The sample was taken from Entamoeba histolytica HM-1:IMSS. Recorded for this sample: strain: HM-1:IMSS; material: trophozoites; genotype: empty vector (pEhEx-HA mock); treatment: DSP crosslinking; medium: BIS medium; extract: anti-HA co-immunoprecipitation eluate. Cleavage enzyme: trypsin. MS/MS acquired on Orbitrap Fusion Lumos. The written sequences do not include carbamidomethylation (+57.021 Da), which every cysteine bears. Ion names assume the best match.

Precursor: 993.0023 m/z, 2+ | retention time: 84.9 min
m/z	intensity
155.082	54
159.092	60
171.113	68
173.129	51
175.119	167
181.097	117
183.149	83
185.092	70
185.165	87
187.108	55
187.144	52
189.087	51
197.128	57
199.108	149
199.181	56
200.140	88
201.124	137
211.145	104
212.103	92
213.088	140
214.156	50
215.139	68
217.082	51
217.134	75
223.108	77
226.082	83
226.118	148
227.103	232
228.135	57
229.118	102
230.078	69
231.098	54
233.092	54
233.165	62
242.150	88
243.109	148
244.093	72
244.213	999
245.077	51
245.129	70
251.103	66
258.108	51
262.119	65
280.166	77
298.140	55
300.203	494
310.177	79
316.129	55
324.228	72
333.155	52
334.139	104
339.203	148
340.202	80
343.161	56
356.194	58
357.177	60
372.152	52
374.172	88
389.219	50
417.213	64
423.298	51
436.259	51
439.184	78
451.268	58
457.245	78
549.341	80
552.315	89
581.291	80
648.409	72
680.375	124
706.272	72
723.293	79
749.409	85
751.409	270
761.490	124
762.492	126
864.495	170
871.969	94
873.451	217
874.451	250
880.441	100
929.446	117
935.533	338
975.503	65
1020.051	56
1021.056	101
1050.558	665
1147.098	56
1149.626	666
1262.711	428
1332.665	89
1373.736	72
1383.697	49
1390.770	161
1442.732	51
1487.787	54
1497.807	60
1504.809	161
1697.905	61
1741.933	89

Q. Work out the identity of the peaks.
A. 175.119 is y_1, 451.268 is y_3, 552.315 is y_4, 680.375 is y_5, 751.409 is y_6, 864.495 is y_7, 935.533 is y_8, 1050.558 is y_9, 1149.626 is y_10, 1262.711 is y_11, 1390.770 is y_12, 1504.809 is y_13, 251.103 is b_2, 723.293 is b_6, 1373.736 is y_12-NH3, 1487.787 is y_13-NH3, 233.092 is b_2-H2O, 334.139 is b_3-H2O, 706.272 is b_6-NH3, 223.108 is a_2, 356.194 is int NQL, 372.152 is int ENQ

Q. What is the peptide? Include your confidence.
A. YSTENQLVDALAQTYLR 0.99

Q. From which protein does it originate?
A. E3 ubiquitin-protein ligase (EHI_030770, C4M1E6), residues 1168 to 1184.